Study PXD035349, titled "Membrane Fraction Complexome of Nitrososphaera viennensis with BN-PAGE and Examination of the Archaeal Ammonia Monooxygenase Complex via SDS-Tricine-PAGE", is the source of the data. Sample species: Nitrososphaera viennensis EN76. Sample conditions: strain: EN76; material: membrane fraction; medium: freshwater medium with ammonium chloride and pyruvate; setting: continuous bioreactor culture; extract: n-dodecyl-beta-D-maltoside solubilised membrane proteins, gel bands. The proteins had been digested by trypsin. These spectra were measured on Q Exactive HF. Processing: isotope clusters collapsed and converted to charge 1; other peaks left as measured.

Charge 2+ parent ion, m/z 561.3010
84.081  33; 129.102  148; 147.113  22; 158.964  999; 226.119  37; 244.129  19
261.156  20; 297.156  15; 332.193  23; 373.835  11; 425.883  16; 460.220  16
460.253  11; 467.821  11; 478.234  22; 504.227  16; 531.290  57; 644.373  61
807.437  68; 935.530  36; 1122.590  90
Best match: ADKYIAQANK
Certainty: 99%
Next best: none in contention
Chemical formula: C49H80N14O16
Mass error: -0.2 ppm
Intensity explained: 32%
Backbone bonds with an ion: 8 of 9
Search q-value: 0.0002
Neutral mass: 1120.587 Da
Ion assignments:
84.081  33 = imm. K-NH3; 129.102  148 = y1-H2O; 147.113  22 = y1; 158.964  999 = ?; 226.119  37 = ?; 244.129  19 = y2-NH3
261.156  20 = y2; 297.156  15 = b3-H2O; 332.193  23 = y3; 373.835  11 = ?; 425.883  16 = ?; 460.220  16 = b4-H2O
460.253  11 = y4; 467.821  11 = ?; 478.234  22 = b4; 504.227  16 = ?; 531.290  57 = y5; 644.373  61 = y6
807.437  68 = y7; 935.530  36 = y8; 1122.590  90 = ?